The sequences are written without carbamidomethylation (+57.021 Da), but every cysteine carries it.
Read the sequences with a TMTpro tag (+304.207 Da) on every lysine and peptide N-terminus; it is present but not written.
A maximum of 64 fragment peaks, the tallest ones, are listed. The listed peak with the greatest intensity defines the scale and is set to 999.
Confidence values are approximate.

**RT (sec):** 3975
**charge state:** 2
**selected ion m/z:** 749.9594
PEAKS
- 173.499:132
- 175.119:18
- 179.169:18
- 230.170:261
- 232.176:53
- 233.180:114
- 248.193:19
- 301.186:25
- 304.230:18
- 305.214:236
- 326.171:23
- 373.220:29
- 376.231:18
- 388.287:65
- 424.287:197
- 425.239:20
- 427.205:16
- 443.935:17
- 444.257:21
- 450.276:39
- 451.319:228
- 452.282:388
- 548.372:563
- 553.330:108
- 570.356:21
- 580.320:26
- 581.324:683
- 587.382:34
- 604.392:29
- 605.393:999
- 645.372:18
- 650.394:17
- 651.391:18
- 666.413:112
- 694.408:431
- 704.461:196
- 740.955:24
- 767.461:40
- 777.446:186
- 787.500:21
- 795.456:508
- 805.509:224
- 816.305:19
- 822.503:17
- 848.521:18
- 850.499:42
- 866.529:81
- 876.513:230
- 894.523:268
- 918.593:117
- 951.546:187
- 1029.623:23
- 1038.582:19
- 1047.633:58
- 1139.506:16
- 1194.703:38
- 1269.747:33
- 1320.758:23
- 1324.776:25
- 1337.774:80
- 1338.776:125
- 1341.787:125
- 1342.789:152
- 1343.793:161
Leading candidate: FEITVGPK
ID confidence: 99%
Mods: only the fixed ones; Chemical formula: C58[13C]14H117N11[15N]4O18; Calculated mass: 1497.9052 Da; Precursor mass error: -0.6 ppm; Explained intensity: 76%; Source protein: AP-3 complex subunit mu-2 (Ap3m2, P53678); Protein positions: 291-298; Species: Rattus norvegicus; Observed mass: 1497.904 Da; Residues the ladder does not order: none
Ions assigned: 451.319 = y(1), 548.372 = y(2), 605.393 = y(3), 704.461 = y(4), 805.509 = y(5), 918.593 = y(6), 1047.633 = y(7), 452.282 = b(1), 581.324 = b(2), 694.408 = b(3), 795.456 = b(4), 894.523 = b(5), 951.546 = b(6), 587.382 = y(3)-H2O, 787.500 = y(5)-H2O, 1029.623 = y(7)-H2O, 777.446 = b(4)-H2O, 876.513 = b(5)-H2O, 424.287 = a(1), 553.330 = a(2), 666.413 = a(3), 767.461 = a(4), 866.529 = a(5), 740.955 = prec-H2O 2+, 305.214 = cleaved tag

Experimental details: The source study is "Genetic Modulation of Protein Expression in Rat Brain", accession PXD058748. Material from Rattus norvegicus was analysed. Cleaved with trypsin. Acquisition: HCD on Orbitrap Fusion.